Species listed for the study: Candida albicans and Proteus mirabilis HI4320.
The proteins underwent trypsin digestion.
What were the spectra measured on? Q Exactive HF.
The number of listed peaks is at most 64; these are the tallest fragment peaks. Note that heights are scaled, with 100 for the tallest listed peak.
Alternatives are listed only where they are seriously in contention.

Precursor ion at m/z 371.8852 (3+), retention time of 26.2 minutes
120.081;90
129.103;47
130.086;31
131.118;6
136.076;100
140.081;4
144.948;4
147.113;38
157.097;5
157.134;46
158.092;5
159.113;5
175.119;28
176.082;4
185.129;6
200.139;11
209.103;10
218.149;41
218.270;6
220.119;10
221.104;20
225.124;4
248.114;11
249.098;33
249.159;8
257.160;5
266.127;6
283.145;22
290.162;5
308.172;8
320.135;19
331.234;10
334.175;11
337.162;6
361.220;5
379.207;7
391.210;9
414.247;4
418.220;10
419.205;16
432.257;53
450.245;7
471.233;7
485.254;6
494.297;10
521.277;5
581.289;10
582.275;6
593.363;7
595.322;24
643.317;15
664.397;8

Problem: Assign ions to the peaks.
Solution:
- y1 +K, 147.113
- y2 +A, 218.149
- y3 +I, 331.234
- y4 +Y, 494.297
- y5 +V, 593.363
- y6 +A, 664.397
- b2 +AL, 185.129
- b4 +QH, 450.245
- b5 +A, 521.277
- y1-H2O, 129.103
- y1-NH3, 130.086
- y2-H2O, 200.139
- a2, 157.134
- int(HAV), 308.172
- int(AVY), 334.175
- int(QHA), 337.162
- int(LQH), 379.207
- int(HAVY), 471.233
- imm Y, 136.076

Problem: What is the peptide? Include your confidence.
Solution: ALQHAVYIAK
Match confidence: 0.99
Could also be: none

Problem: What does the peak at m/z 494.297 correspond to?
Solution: m/z 494.297 represents y4, namely the last 4 residues (YIAK), charge 1+.

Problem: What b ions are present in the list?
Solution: b2, b4 and b5.